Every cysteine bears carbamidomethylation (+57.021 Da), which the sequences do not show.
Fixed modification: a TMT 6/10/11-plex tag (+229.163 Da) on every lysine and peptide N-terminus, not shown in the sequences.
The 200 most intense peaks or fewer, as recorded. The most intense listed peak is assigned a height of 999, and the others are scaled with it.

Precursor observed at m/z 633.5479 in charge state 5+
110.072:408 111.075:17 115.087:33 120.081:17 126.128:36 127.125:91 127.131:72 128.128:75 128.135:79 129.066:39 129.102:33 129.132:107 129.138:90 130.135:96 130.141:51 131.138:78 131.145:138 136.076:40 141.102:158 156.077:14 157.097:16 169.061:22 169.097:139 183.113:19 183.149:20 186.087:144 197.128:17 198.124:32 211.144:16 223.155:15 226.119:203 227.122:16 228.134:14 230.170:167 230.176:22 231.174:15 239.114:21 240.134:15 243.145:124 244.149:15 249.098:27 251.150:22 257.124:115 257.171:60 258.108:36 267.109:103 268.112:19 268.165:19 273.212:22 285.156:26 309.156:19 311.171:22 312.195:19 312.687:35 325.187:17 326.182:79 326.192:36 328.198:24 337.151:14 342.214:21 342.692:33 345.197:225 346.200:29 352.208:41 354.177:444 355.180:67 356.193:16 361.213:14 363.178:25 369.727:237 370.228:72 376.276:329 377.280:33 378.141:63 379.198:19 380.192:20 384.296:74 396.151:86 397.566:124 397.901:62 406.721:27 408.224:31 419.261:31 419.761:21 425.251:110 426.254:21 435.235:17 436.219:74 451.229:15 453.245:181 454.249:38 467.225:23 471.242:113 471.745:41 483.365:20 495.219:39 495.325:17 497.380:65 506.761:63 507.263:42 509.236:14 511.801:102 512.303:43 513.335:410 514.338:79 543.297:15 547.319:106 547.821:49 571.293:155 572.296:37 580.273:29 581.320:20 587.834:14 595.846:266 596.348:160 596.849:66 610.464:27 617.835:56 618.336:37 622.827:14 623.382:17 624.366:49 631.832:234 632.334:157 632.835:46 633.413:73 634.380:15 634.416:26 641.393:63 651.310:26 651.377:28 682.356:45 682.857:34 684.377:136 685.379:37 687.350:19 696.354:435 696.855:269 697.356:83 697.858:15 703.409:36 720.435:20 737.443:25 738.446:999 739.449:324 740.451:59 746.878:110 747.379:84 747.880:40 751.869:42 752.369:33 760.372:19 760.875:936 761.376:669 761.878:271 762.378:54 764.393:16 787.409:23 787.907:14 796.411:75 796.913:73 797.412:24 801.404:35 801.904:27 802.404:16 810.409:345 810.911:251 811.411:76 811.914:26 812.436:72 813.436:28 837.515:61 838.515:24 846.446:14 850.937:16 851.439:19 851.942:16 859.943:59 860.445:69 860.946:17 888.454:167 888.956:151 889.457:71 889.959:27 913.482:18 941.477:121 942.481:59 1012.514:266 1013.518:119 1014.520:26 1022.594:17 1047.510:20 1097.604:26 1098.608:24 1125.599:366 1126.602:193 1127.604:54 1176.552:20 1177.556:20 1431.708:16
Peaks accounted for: 376.276 = y1 +K, 513.335 = y2 +H, 257.171 = y2^2, 641.393 = y3 +Q, 738.446 = y4 +P, 369.727 = y4^2, 837.515 = y5 +V, 419.261 = y5^2, 1022.594 = y7 +GQ, 511.801 = y7^2, 547.319 = y8^2 +A, 595.846 = y9^2 +P, 397.566 = y9^3, 345.197 = b1 +D, 571.293 = b3 +PE, 684.377 = b4 +I, 812.436 = b5 +Q, 941.477 = b6 +E, 1012.514 = b7 +A, 1125.599 = b8 +L, 631.832 = b9^2 +H, 696.354 = b10^2 +E, 760.875 = b11^2 +E, 810.409 = b12^2 +V, 859.943 = b13^2 +V, 888.454 = b14^2 +G, 495.325 = y2-18, 623.382 = y3-18, 624.366 = y3-17, 312.687 = y3-17^2, 720.435 = y4-18, 361.213 = y4-17^2, 622.827 = b9-18^2, 687.350 = b10-18^2, 751.869 = b11-18^2, 801.404 = b12-18^2, 850.937 = b13-18^2, 543.297 = a3, 913.482 = a6, 1097.604 = a8, 129.066 = internal-AG, 129.102 = internal-VG-28, 141.102 = internal-PA-28, 157.097 = internal-VG, 169.097 = internal-PA, 186.087 = internal-GQ, 197.128 = internal-VP, 198.124 = internal-PQ-28, 223.155 = internal-LH-28, 226.119 = internal-PQ, 228.134 = internal-QV, 239.114 = internal-HE-28, 249.098 = internal-HE-18, 251.150 = internal-LH, 257.124 = internal-AGQ, 258.108 = internal-QE, 267.109 = internal-HE, 268.165 = internal-VPA, 285.156 = internal-GQV, 325.187 = internal-QVP, 354.177 = internal-PAGQ, 356.193 = internal-AGQV, 363.178 = internal-PQH, 378.141 = internal-HEE-18, 380.192 = internal-LHE, 396.151 = internal-HEE, 451.229 = internal-EALH, 453.245 = internal-QVPQ, 495.219 = internal-HEEV, 509.236 = internal-LHEE, 110.072 = imm(H), 230.170 = tag ion, 126.128 = reporter ion, 127.125 = reporter ion, 127.131 = reporter ion, 128.128 = reporter ion, 128.135 = reporter ion, 129.132 = reporter ion, 129.138 = reporter ion, 130.135 = reporter ion, 130.141 = reporter ion, 131.138 = reporter ion, 131.145 = reporter ion, 111.075 = imm(H)+i, 227.122 = internal-PQ+i, 231.174 = tag ion+i, 268.112 = internal-HE+i, 346.200 = b1+i, 355.180 = internal-PAGQ+i, 370.228 = y4^2+i, 377.280 = y1+i, 397.901 = y9^3+i, 419.761 = y5^2+i, 454.249 = internal-QVPQ+i, 512.303 = y7^2+i, 514.338 = y2+i, 547.821 = y8^2+i, 572.296 = b3+i, 596.348 = y9^2+i, 596.849 = y9^2+2i, 632.334 = b9^2+i, 632.835 = b9^2+2i, 685.379 = b4+i, 696.855 = b10^2+i, 697.356 = b10^2+2i, 697.858 = b10^2+3i, 739.449 = y4+i, 740.451 = y4+2i, 752.369 = b11-18^2+i, 761.376 = b11^2+i, 761.878 = b11^2+2i, 762.378 = b11^2+3i, 801.904 = b12-18^2+i, 802.404 = b12-18^2+2i, 810.911 = b12^2+i, 811.411 = b12^2+2i, 811.914 = b12^2+3i, 813.436 = b5+i, 838.515 = y5+i, 851.439 = b13-18^2+i, 851.942 = b13-18^2+2i, 860.445 = b13^2+i, 860.946 = b13^2+2i, 888.956 = b14^2+i, 889.457 = b14^2+2i, 889.959 = b14^2+3i, 942.481 = b6+i, 1013.518 = b7+i, 1014.520 = b7+2i, 1098.608 = a8+i, 1126.602 = b8+i, 1127.604 = b8+2i
Ranking:
* DPEIQEALHEEVVGVVPAGQVPQHK [0.99]
Precursor error: -1.5 ppm
Cleavages seen: 21 of 24
Protein: Sterol 26-hydroxylase, mitochondrial (CYP27A1, Q02318)
Protein positions: 354-378
Neutral mass: 3162.703 Da
Stretches of unproven order: P2-E3, G19-Q20

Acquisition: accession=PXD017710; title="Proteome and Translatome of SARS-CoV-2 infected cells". The specimen is from Homo sapiens. Sample details: run type: fraction series; material: cells; fraction: 3. Peptides were produced with trypsin as the protease. Spectra from Q Exactive HF, fragmentation method HCD.